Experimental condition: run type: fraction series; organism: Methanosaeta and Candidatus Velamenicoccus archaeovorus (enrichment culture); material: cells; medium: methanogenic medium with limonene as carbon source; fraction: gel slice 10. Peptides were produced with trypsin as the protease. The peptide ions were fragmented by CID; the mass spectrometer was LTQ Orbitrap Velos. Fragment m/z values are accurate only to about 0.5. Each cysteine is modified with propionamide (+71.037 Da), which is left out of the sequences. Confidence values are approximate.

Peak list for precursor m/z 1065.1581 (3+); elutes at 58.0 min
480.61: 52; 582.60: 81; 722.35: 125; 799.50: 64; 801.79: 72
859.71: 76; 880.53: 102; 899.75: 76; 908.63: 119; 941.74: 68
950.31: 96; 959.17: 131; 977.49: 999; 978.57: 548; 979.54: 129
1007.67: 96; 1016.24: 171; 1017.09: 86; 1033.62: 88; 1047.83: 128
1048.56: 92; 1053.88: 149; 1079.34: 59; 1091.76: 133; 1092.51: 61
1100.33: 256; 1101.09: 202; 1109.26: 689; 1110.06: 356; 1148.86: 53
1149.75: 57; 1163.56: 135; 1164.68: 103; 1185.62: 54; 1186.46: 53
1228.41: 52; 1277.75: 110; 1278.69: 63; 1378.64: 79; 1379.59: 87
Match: AFTGLHGN(deam)GTLDSSGNADVTNWPGTGATGGGFR
Confidence in the match: 70%
Annotated peaks:
  582.60 y12++
  722.35 y8
  799.50 b8
  880.53 y10
  908.63 b19++
  959.17 b20++
  977.49 y11
  978.57 y11 M+1
  1016.24 b21++
  1109.26 b22++
  1163.56 y12
  1164.68 y12 M+1
  1185.62 b12
  1277.75 y13
  1278.69 y13 M+1
  1378.64 y14
  1379.59 b29++